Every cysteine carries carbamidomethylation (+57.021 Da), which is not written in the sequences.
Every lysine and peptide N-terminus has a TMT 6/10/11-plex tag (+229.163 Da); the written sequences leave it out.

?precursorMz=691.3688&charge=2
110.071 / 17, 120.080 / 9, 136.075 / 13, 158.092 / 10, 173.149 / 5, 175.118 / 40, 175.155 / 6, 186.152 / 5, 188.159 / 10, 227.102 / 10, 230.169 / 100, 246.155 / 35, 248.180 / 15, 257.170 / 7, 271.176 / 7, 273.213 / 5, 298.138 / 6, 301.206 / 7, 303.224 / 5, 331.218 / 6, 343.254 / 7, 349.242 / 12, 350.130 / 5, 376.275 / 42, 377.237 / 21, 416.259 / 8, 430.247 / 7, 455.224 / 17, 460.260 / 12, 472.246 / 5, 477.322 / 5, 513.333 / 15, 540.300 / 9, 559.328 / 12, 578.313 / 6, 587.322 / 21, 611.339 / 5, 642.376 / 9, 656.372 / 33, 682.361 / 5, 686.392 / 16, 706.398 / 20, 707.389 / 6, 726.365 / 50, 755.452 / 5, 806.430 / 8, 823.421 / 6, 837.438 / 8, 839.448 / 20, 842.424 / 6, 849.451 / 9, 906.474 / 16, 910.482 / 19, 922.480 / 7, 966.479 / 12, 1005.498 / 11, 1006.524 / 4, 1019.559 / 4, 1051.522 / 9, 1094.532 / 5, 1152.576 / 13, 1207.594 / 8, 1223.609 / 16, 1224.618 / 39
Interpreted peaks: y1 (175.118) | y3 (416.259) | y7 (922.480) | y8 (1051.522) | b1 (331.218) | b2 (460.260) | b3 (559.328) | b4 (706.398) | b5 (837.438) | b6 (966.479) | b7 (1094.532) | y1-NH3 (158.092) | y2-NH3 (271.176) | a1 (303.224) | precursor-H2O++ (682.361) | imm. F (120.080) | whole tag (230.169)
Interpretation: TEVFMEQIR
Conf.: 0.98
Modifications: only the fixed ones | Elemental formula: C58[13C]4H101N14[15N]O18S | Share of listed intensity explained: 31% | Organism: Mus musculus | Observed mass: 1380.723 Da | Residues whose order the peaks leave open: none
Probable co-eluting peptide: FYADLAPEAR [z=2] - y2 (246.155) | b2 (540.300) | b3 (611.339) | y6 (656.372) | b4 (726.365) | b5 (839.448) | b6 (910.482) | y9 (1005.498)

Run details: The study's record names Homo sapiens and Mus musculus. Recorded for this sample: method: TMT isobaric labelling, high pH reversed-phase fractionation, nanoLC-MS/MS DDA; fraction: fraction 11. The protease used was trypsin. Spectra were acquired by HCD fragmentation.